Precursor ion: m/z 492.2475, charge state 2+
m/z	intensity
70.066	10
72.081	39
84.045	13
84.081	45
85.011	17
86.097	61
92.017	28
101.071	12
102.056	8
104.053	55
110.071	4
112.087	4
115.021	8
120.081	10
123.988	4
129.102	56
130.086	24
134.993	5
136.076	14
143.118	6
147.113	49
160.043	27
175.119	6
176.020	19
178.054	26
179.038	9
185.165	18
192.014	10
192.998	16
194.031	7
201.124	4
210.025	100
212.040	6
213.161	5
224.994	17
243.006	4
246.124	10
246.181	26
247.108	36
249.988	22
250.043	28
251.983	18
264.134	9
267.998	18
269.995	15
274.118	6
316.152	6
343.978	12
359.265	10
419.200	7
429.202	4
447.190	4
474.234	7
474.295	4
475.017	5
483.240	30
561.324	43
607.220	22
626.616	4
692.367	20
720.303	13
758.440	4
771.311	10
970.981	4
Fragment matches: 72.081 -> Imm-V, 84.045 -> Imm-Q-NH3, 84.081 -> Imm-K-NH3, 86.097 -> Imm-L/I, 101.071 -> a1, 104.053 -> Imm-M, 129.102 -> y1-H2O, 130.086 -> y1-NH3, 136.076 -> Imm-Y, 147.113 -> y1, 246.181 -> y2, 264.134 -> a2, 274.118 -> b2-H2O, 316.152 -> internal SDI, 359.265 -> y3, 447.190 -> internal MSDI, 474.295 -> y4, 483.240 -> precursor-H2O++, 561.324 -> y5, 607.220 -> b5-H2O, 692.367 -> y6, 720.303 -> b6-H2O
ID: QYMSDIVK [0.99]
Chemical formula: C43H70N10O14S
Calculated monoisotopic mass: 982.4794 Da
Precursor mass error: +1.1 ppm
Order not shown by the fragments: Q1-Y2

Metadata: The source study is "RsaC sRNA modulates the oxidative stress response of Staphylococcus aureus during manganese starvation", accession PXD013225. Material from Staphylococcus aureus was analysed. Experimental condition: material: cytoplasmic proteins; method: label-free nanoLC-MS/MS. The peptides come from proteins digested with trypsin.